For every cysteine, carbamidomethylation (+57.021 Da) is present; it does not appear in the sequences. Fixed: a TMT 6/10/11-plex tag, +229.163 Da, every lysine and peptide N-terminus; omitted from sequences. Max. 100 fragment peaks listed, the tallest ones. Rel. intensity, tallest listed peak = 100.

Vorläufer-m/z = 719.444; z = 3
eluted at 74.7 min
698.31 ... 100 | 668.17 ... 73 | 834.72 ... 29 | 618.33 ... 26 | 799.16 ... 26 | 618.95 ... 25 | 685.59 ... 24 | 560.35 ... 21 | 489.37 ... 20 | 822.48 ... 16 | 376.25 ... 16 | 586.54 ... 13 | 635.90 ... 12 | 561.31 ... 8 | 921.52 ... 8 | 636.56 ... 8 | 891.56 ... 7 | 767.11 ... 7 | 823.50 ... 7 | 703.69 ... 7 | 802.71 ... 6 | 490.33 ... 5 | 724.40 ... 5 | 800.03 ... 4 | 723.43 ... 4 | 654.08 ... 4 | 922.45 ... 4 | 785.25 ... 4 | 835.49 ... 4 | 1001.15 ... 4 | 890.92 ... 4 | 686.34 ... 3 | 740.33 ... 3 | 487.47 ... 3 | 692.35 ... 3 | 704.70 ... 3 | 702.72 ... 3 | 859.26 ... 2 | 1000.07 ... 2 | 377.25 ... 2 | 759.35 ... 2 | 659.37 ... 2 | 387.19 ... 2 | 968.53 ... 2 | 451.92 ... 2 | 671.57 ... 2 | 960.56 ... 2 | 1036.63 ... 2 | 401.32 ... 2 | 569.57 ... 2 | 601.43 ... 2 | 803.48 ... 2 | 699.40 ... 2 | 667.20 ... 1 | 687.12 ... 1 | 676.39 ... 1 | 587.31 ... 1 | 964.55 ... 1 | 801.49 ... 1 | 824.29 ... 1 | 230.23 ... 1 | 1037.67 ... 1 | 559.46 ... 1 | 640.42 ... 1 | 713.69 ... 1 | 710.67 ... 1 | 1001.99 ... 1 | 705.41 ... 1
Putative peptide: unidentified

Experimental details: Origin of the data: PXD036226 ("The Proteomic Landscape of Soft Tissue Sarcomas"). The sample derives from Homo sapiens. Recorded for this sample: material: formalin-fixed paraffin-embedded tumour tissue; clinical group: soft tissue sarcoma; mixed: 10 sarcoma patient samples plus pooled reference; fraction: high-pH fraction 04. Protein digestion was performed with trypsin. The mass spectrometer used was Orbitrap Fusion Lumos, with CID as the fragmentation method. MS2 resolution: low (0.5 m/z tolerance).